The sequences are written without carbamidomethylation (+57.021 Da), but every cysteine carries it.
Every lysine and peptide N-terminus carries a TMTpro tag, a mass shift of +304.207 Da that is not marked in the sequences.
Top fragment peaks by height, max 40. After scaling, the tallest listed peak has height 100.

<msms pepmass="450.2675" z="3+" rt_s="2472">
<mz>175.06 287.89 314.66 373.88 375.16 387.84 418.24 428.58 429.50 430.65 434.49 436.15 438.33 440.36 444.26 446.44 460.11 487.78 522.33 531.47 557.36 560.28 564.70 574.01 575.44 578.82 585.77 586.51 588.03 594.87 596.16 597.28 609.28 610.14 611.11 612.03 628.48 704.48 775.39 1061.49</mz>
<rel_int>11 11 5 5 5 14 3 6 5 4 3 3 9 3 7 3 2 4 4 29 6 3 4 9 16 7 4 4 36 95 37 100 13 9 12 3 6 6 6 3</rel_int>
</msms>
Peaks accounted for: 175.06 = y1, 375.16 = y3, 575.44 = y5, 704.48 = y6, 775.39 = y7, 418.24 = b1, 387.84 = b4^2+, 487.78 = b6^2+, 1061.49 = b7, 531.47 = b7^2+, 588.03 = b8^2+, 628.48 = b3-NH3, 522.33 = b7-H2O^2+, 578.82 = b8-H2O^2+
Leading candidate: LRAEEASLR 0.99
Mods: only the fixed ones
Elemental formula: C51[13C]7H102N16[15N]2O18
Calculated monoisotopic mass: 1347.7795 Da
Precursor mass error: +0.9 ppm
Backbone bonds with an ion: 7 of 8
Order taken from the database: E5-A6

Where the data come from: The sample comes from Mus musculus. Sample conditions: material: retina; mixed conditions: nine mouse strains at 4, 12 and 18 months, both sexes, plus pooled carrier channel. The digesting enzyme was trypsin. Spectra were recorded on Orbitrap Eclipse using CID fragmentation. Fragments were measured at unit resolution, so match them within 0.5 m/z.